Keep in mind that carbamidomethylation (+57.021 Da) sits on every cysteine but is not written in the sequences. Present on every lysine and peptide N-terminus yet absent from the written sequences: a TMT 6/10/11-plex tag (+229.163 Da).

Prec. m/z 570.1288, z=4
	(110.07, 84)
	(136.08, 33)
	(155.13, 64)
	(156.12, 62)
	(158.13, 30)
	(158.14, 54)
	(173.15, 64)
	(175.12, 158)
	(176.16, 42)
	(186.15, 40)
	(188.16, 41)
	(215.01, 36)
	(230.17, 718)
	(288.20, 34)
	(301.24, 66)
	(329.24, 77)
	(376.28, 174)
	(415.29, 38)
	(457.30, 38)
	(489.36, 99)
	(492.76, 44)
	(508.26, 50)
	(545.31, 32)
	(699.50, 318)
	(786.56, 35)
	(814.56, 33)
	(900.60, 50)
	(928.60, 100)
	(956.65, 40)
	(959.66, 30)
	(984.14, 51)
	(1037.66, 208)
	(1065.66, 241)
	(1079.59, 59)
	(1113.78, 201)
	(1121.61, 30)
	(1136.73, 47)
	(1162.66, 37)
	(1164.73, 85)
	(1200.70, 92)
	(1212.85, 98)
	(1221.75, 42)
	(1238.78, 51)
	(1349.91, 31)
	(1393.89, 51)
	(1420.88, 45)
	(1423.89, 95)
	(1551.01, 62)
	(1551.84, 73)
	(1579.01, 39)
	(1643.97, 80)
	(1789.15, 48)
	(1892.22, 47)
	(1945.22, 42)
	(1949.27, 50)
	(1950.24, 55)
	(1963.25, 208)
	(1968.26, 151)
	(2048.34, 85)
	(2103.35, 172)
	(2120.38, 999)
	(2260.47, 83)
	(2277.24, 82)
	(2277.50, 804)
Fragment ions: y1 +K at 376.28, y2 +L at 489.36, y4 +PL at 699.50, y6 +GK at 1113.78, y7 +V at 1212.85, y8 +H at 1349.91, y11 +QKN at 1949.27, b1 +V at 329.24, b2 +Q at 457.30, b3 +K at 814.56, b4 +N at 928.60, b5 +H at 1065.66, b6 +V at 1164.73, b7 +G at 1221.75, b8 +K at 1579.01, b10 +PL at 1789.15, a1 at 301.24, a3 at 786.56, a4 at 900.60, a5 at 1037.66, a6 at 1136.73, a8 at 1551.01, prec at 2277.50, imm. H at 110.07, cleaved tag at 230.17
Match: VQKNHVGKPLLK
Match probability: 0.99
Modified residues: only the fixed ones | Calculated monoisotopic mass: 2276.4868 Da | Precursor mass error: -0.3 ppm | Share of listed intensity explained: 52% | Backbone bonds with an ion: 10 of 11 | Protein's organism: Homo sapiens | Residues the ladder does not order: P9-L10

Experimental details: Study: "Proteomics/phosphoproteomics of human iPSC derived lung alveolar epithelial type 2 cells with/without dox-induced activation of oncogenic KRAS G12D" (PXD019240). Sample from Homo sapiens. Sample details: strain: iPSC line with NKX2-1 GFP and SFTPC tdTomato reporters; material: iPSC-derived alveolar epithelial type 2 cells; genotype: doxycycline-inducible KRAS G12D in AAVS1; extract: whole proteome; tmt mix: doxycycline vs vehicle. The protein sample was treated with trypsin for digestion. Source instrument: Q Exactive HF-X. Fragment m/z values are singly charged equivalents where a charge could be assigned, and as recorded otherwise.